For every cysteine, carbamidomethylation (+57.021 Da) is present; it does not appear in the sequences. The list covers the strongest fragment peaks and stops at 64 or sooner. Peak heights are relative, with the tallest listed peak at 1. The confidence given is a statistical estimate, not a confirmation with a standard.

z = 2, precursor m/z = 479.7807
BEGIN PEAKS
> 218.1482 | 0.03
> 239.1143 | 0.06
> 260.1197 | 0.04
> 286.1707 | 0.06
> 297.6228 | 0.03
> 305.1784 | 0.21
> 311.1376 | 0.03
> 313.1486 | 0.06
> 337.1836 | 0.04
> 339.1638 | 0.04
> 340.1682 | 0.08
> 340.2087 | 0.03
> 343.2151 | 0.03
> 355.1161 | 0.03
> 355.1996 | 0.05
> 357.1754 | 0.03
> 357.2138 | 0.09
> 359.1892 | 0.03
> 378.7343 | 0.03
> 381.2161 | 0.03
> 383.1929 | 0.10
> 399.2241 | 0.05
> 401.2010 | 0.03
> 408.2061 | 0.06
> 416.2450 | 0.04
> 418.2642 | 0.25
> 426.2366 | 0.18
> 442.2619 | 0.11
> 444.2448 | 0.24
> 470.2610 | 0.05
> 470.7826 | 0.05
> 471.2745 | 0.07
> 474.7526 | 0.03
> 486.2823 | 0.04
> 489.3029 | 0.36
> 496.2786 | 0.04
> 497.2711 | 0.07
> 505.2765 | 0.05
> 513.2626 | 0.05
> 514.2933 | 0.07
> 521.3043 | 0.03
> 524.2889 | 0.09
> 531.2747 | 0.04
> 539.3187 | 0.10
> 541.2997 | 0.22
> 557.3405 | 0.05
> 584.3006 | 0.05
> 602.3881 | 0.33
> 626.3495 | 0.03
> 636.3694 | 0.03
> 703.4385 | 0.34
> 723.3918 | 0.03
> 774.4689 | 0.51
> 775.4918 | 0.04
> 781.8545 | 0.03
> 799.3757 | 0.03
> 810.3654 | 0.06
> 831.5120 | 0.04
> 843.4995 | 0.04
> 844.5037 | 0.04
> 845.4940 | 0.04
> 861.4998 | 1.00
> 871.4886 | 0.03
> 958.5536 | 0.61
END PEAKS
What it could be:
1. PSATIAISAK, 99%
Modifications: none | Elemental formula: C42H75N11O14 | Error: -2.8 ppm | Explained intensity: 67% | Backbone bonds with an ion: 8 of 9 | Source protein: Aminotransferase (CCNA_01603, A0A0H3C8I0) | Residues: 13-22 | Species: Caulobacter vibrioides
Peak assignments: 218.1482 y2, 305.1784 y3, 418.2642 y4, 489.3029 y5, 602.3881 y6, 703.4385 y7, 774.4689 y8, 861.4998 y9, 357.1754 b4, 470.2610 b5, 541.2997 b6, 343.2151 y7-H2O++, 378.7343 y8-H2O++, 843.4995 y9-H2O, 339.1638 b4-H2O, 636.3694 b7-H2O, 723.3918 b8-H2O, 442.2619 a5, 470.7826 precursor-H2O++, 471.2745 precursor-NH3++, 958.5536 precursor, 357.2138 internal-ATIA, 844.5037 y9-H2O isotope

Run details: The sample was taken from Caulobacter vibrioides NA1000. Experimental condition: strain: NA1000; material: whole cells. Proteins were digested with trypsin. MS/MS acquired on timsTOF Pro.